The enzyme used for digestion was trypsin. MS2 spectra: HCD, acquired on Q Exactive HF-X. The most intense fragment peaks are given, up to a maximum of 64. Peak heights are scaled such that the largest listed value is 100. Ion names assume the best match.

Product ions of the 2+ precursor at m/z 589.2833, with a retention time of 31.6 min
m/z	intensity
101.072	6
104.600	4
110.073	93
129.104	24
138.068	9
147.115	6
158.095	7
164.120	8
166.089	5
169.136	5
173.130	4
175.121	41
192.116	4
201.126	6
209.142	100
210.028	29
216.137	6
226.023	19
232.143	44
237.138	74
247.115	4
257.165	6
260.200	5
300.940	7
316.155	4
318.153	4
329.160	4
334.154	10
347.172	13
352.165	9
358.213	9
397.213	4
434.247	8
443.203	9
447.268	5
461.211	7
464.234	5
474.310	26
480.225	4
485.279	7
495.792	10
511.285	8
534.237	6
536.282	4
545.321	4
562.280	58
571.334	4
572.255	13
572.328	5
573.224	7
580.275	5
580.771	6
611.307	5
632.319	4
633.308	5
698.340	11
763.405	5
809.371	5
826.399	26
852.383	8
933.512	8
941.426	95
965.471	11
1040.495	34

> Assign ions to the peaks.
y1 = 175.12, y4 = 464.23, y5 = 611.31, y6 = 698.34, y7 = 826.40, y8 = 941.43, y9 = 1040.50, b2 = 237.14, b3 = 352.17, b4 = 480.23, y1-NH3 = 158.10, y7-NH3 = 809.37, b3-H2O = 334.15, a2 = 209.14, prec-H2O 2+ = 580.28, prec-NH3 2+ = 580.77, immonium Q = 101.07, immonium H = 110.07

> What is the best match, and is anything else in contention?
HVDQSFGMTR
Reliability: almost certain, 99%

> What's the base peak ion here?
What appears at m/z 209.142 is a2, namely the first 2 residues (HV), charge 1+, minus CO.

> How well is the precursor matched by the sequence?
The calculated value is m/z 589.2746, and the resulting error is +14.8 ppm.

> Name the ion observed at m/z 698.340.
The signal at m/z 698.340 corresponds to y6, namely the last 6 residues (SFGMTR), charge 1+.